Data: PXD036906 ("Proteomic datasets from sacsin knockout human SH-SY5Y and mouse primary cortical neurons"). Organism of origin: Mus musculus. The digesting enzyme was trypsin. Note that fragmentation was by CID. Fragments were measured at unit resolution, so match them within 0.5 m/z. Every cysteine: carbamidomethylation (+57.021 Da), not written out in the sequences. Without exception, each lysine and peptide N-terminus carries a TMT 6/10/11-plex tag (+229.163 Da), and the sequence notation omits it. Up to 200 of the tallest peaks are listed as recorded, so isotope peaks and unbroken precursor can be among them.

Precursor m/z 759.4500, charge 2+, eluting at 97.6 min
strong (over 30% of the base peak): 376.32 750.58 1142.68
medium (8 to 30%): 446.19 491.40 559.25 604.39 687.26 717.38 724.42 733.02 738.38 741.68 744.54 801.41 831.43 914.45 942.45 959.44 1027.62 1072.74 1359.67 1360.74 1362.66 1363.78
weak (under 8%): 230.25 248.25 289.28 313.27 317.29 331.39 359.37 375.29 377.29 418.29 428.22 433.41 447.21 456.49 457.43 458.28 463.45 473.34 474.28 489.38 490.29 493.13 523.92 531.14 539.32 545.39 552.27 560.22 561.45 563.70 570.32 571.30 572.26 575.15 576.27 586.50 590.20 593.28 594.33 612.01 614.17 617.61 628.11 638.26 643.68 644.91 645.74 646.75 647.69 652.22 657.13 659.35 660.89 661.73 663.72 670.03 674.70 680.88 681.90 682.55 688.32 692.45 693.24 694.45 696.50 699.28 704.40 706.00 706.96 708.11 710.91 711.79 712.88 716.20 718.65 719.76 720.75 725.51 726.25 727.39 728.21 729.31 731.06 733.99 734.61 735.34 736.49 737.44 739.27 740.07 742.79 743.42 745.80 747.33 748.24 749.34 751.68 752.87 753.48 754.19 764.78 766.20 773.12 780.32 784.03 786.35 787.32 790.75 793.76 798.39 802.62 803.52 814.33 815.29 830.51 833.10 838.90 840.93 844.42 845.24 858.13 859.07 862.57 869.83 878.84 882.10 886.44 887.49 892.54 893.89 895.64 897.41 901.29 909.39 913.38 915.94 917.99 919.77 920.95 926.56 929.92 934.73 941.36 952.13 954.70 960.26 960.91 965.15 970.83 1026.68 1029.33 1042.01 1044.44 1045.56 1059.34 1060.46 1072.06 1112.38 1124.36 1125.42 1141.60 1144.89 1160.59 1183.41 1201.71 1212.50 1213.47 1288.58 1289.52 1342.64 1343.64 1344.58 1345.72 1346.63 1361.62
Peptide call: SEIQNLLDK [99%]
Mods: only the fixed ones
Chemical formula: C61[13C]8H118N14[15N]2O21
Error: -0.8 ppm
Share of listed intensity explained: 53%
Source protein: Coiled-coil domain-containing protein 186 (Ccdc186, Q8C9S4)
Residues: 550-558
Organism: Mus musculus
Precursor neutral mass: 1516.885 Da
Annotated peaks: y1 at 376.32, y2 at 491.40, y3 at 604.39, y4 at 717.38, y5 at 831.43, y6 at 959.44, y7 at 1072.74, y8 at 1201.71, b1 at 317.29, b2 at 446.19, b3 at 559.25, b4 at 687.26, b5 at 801.41, b6 at 914.45, b7 at 1027.62, b8 at 1142.68, y2-H2O at 473.34, y6-NH3 at 942.45, b8-NH3 at 1125.42, a2 at 418.29, a6 at 886.44, p-H2O²⁺ at 750.58, y1 isotope at 377.29, b2 isotope at 447.21, b3 isotope at 560.22, b4 isotope at 688.32, y6 isotope at 960.26